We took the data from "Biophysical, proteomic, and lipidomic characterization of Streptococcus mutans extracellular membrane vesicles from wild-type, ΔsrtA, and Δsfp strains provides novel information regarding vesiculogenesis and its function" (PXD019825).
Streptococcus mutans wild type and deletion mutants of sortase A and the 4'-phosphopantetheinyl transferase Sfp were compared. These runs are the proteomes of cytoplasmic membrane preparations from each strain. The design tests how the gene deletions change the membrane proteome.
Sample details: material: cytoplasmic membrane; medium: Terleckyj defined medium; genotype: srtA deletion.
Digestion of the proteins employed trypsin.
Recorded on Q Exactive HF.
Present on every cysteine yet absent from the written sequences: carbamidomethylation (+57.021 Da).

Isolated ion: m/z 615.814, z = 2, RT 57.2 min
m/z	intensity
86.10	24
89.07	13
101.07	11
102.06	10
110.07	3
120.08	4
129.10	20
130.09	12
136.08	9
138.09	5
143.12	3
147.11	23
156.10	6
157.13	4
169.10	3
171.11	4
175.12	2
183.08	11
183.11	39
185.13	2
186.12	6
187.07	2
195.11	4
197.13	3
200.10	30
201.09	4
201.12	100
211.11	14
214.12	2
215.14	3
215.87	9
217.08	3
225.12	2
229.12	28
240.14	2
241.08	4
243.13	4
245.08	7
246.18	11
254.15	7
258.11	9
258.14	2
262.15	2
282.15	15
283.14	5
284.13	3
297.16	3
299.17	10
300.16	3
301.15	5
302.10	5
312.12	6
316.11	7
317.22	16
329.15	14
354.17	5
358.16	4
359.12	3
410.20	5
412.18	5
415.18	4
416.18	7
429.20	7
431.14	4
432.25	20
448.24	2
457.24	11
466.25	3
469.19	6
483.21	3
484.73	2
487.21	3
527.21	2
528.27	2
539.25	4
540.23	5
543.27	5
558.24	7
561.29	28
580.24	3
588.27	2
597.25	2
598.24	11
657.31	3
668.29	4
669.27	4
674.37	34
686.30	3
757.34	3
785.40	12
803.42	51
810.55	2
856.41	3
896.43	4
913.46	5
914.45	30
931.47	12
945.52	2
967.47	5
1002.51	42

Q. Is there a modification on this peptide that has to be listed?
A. Nope.

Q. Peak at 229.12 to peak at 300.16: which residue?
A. Observed difference: 71.04. Matching residue: alanine (A). Residue mass: 71.04.

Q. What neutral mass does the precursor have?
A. That works out to 1229.613 Da: (m/z − 1.00728) × 2.

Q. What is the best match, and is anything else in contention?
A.
* EVAQEIEDAVK: firm, 99%

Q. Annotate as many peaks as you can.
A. y1 at 147.11, y2 at 246.18, y3 at 317.22, y4 at 432.25, y5 at 561.29, y6 at 674.37, y7 at 803.42, y8 at 931.47, y9 at 1002.51, b2 at 229.12, b3 at 300.16, y1-H2O at 129.10, y1-NH3 at 130.09, y5-H2O at 543.27, y7-H2O at 785.40, y8-H2O at 913.46, y8-NH3 at 914.45, y8-H2O++ at 457.24, b2-H2O at 211.11, b3-H2O at 282.15, b4-H2O at 410.20, b5-H2O at 539.25, b5-NH3 at 540.23, a1 at 102.06, a2 at 201.12, int(VA-CO) at 143.12, int(VA) at 171.11, int(DA) at 187.07, int(AQ) at 200.10, int(EI-CO) at 215.14, int(ED-CO) at 217.08, int(EI-H2O) at 225.12, int(EI) at 243.13, int(ED) at 245.08, int(QE) at 258.11, int(VAQ) at 299.17, int(EDA) at 316.11, int(AQE) at 329.15, int(IED) at 358.16, int(EDAV) at 415.18, int(IEDA) at 429.20, int(EIED) at 487.21, immonium L/I at 86.10, immonium Q at 101.07